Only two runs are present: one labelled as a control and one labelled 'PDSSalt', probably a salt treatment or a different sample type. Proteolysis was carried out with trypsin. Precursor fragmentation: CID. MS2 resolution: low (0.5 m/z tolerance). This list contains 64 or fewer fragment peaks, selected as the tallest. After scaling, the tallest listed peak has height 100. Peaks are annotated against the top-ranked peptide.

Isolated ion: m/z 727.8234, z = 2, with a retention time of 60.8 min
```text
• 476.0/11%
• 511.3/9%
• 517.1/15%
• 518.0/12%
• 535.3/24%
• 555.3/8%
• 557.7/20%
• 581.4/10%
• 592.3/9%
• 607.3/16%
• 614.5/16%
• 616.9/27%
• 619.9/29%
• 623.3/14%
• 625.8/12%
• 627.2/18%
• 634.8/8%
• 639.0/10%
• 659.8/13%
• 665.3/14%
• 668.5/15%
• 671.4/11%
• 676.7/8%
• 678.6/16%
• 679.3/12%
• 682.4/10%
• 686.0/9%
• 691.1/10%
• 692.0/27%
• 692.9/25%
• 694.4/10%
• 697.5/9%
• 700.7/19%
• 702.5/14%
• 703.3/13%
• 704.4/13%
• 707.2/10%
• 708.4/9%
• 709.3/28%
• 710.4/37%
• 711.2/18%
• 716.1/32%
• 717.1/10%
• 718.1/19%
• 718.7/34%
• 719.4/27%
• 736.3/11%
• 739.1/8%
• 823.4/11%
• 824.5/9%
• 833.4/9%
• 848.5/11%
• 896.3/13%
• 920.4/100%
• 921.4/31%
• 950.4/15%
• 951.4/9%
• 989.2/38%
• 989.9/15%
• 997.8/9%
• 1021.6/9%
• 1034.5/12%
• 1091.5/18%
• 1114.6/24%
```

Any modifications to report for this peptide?
No modifications to list.

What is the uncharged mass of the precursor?
In daltons, 1453.632, from (m/z − 1.00728) × 2.

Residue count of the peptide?
Number of residues: 13.

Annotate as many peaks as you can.
y5+ at 607.3; y6+ +E at 736.3; y7+ +S at 823.4; y8+ +P at 920.4; y9+ +N at 1034.5; y10+ +G at 1091.5; b5+ at 535.3; b5-H2O+ at 517.1; p-H2O++ at 718.7; y8+ isotope at 921.4

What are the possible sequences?
- TDFGNPSEMMGLR (confidence 0.99)

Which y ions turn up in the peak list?
y5, y6, y7, y8, y9 and y10.

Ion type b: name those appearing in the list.
b5.

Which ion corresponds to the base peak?
At m/z 920.4 the ion is y8+, which denotes the last 8 residues (PSEMMGLR), charge 1+.

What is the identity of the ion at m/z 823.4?
The peak at m/z 823.4 is the ion y7+, which here means the last 7 residues (SEMMGLR), charge 1+.